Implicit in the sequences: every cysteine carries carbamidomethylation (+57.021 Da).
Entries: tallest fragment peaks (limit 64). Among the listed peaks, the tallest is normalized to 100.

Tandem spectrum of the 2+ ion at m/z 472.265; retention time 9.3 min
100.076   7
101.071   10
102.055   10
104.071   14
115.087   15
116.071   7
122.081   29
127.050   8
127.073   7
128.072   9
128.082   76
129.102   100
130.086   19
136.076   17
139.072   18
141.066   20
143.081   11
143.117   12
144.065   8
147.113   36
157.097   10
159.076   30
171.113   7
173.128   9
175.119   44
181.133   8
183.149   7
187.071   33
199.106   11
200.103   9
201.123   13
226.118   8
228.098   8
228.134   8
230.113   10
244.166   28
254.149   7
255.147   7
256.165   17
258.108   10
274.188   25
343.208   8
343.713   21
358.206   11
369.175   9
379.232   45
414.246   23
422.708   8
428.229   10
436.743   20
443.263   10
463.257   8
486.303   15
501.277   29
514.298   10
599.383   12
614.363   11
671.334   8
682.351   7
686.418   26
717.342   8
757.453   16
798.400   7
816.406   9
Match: ADASLKNPK
Match probability: 0.99
Modifications: none
Elemental formula: C40H70N12O14
Share of listed intensity explained: 44%
From protein: Auxin transport protein BIG (AXG93_4324s1370, A0A176VZX8)
Observed mass: 942.515 Da
What each peak is:
mz,ion
147.113,y(1) +K
244.166,y(2) +P
358.206,y(3) +N
486.303,y(4) +K
599.383,y(5) +L
686.418,y(6) +S
343.713,y(6)++
757.453,y(7) +A
379.232,y(7)++
436.743,y(8)++ +D
187.071,b(2) +AD
258.108,b(3) +A
129.102,y(1)-H2O
130.086,y(1)-NH3
428.229,y(8)-NH3++
682.351,b(7)-H2O
159.076,a(2)
230.113,a(3)
463.257,precursor-H2O++
443.263,int SLKN

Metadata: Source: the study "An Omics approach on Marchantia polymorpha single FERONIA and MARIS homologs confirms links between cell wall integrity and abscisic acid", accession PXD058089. Biological source: Marchantia polymorpha. Experimental condition: run type: fraction series; material: thallus with rhizoids; pooled conditions: Tak-1, Tak-2, Mpfer-1, Mpmri-1; extract: strong cation exchange fractionation; fraction: SCX fraction 6. The sample was digested using trypsin. Measured on Q Exactive Plus (HCD).